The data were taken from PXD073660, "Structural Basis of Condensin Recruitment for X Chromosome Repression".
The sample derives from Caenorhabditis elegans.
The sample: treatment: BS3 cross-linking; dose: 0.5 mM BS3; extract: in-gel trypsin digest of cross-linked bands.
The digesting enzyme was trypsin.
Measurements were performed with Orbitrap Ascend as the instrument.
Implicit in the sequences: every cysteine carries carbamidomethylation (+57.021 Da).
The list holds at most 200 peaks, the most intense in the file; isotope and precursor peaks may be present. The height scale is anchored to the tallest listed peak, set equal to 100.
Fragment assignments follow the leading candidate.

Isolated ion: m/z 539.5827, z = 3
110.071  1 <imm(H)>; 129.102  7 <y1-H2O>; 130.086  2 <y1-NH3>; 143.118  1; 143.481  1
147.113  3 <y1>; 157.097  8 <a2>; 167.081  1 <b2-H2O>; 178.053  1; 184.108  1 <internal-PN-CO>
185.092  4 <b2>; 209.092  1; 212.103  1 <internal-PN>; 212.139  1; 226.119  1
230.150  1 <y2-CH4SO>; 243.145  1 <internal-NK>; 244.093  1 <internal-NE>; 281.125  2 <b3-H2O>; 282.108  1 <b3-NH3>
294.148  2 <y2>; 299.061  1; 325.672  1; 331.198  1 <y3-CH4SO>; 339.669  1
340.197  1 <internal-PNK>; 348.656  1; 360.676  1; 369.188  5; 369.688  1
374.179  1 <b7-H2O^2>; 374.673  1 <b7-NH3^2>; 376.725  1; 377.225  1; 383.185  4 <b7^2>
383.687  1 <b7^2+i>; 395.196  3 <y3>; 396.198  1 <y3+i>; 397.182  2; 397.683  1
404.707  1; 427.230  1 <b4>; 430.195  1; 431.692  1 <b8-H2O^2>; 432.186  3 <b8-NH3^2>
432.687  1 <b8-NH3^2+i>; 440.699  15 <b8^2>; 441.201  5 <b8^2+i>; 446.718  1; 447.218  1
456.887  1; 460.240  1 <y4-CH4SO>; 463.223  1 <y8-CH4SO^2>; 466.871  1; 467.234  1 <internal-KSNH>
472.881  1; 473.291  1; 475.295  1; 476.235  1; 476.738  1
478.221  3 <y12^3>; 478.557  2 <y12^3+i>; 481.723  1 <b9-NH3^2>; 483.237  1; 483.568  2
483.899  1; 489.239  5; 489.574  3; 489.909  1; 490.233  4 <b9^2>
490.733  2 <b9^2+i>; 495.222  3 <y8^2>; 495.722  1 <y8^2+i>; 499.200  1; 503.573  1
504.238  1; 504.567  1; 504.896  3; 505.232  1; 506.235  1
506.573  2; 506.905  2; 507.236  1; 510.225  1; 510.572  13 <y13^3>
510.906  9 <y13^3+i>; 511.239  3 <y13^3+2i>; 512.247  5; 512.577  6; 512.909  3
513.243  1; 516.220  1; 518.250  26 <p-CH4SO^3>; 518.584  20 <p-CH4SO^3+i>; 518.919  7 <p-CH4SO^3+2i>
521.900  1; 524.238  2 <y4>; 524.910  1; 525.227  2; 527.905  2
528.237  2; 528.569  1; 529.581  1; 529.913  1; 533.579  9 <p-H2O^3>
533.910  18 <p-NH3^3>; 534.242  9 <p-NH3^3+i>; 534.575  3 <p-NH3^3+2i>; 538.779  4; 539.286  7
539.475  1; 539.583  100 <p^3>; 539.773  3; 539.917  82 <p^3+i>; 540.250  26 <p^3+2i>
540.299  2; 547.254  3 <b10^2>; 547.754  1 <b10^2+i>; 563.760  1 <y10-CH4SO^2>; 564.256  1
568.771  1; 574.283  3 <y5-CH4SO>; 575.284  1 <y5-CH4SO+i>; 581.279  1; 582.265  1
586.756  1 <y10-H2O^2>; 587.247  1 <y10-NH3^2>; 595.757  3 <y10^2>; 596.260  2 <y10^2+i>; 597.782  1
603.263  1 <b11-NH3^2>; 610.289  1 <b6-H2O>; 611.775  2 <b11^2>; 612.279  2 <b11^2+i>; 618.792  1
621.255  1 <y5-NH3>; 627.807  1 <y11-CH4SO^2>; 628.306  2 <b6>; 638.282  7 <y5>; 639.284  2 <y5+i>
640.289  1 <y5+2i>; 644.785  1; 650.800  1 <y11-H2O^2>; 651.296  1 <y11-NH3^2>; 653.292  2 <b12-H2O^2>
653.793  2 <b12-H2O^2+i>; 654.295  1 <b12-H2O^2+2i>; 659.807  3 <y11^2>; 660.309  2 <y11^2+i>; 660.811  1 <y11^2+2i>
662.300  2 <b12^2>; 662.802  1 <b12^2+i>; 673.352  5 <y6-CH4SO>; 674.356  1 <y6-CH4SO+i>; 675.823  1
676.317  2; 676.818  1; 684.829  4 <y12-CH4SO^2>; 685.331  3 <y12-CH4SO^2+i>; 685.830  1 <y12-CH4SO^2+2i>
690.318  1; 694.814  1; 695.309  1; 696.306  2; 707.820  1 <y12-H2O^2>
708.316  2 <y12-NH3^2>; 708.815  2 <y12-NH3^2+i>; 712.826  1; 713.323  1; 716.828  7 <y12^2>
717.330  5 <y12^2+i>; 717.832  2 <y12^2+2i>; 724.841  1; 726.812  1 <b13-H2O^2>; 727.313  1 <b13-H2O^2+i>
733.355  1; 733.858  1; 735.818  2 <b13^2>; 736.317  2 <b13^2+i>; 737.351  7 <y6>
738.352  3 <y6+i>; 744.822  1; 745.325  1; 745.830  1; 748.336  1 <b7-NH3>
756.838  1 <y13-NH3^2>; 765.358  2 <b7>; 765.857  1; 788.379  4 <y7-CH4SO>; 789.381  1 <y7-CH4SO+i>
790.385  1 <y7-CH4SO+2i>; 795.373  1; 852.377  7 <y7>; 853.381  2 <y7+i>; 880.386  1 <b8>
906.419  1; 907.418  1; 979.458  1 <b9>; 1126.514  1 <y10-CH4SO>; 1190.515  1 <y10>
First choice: SPNKSNHDVNETM(+15.99)K
Confidence in the match: 0.99
Monoisotopic mass: 1615.7260 Da | Precursor mass error: +0.1 ppm | Intensity explained: 81% | From protein: Condensin complex subunit dpy-26 (dpy-26, G5EGE9) | Taxon: Caenorhabditis elegans | Residues the ladder does not order: S5-N6